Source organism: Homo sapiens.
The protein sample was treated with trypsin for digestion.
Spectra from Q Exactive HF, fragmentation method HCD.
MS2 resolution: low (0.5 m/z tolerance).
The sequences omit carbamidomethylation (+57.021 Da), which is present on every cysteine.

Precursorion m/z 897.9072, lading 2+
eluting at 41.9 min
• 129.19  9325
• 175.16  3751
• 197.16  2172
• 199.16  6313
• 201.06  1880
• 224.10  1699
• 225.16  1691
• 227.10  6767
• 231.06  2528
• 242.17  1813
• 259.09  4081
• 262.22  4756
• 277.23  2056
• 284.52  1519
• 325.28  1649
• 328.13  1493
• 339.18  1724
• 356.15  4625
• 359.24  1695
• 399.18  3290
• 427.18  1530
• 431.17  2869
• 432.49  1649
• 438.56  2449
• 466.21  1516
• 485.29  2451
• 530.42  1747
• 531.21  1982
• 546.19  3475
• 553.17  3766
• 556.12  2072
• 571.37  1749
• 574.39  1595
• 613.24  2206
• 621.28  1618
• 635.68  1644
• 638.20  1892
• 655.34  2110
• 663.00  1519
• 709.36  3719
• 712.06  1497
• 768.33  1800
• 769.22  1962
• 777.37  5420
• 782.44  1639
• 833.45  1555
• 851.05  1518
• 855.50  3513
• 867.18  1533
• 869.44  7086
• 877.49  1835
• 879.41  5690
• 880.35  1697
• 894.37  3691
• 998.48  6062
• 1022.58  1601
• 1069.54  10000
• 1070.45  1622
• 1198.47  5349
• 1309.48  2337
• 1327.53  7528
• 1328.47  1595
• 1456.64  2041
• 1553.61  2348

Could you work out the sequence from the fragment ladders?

A precursor at m/z 897.9072 with charge 2+ means a neutral mass of 1793.800 Da.

y ions read from the C-terminal end; the starting point is water plus a proton (19.018):
y1 175.16: +156.14 = R
y2 262.22: +87.06 = S
y3 399.18: +136.96 = H
y4 546.19: +147.01 = F
y5 709.36: +163.17 = Y
y6 869.44: +160.08 = C(+57.02)
y7 998.48: +129.04 = E
y8 1069.54: +71.06 = A
y9 1198.47: +128.93 = E
y10 1327.53: +129.06 = E
y11 1456.64: +129.11 = E
y12 1553.61: +96.97 = P
Remaining mass between the last y ion and MH+: 241.20 = a gap that may be K/Q + L/I (this step gives no order)

b ladder (N-terminus first), start = proton (1.007):
b2 242.17: +241.16 = a gap that may be K/Q + L/I (this step gives no order)
b3 339.18: +97.01 = P

Combined: (241.16 Da)PEEEAECYFHSR. These steps give only the mass of each gap.

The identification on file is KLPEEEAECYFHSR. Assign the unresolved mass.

241.16: KL, 241.179 by calculation
The peptide's calculated mass is 1793.804 Da.

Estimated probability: 99%
Peak labels:
y1 175.16
b2-18 224.10
b2 242.17
y2 262.22
b3 339.18
y3 399.18
y4 546.19
y10-18^2+ 655.34
y5 709.36
y12-18^2+ 768.33
y12^2+ 777.37
y6 869.44
y7 998.48
y8 1069.54
y8 iso1 1070.45
y9 1198.47
y10-18 1309.48
y10 1327.53
y10 iso1 1328.47
y11 1456.64
y12 1553.61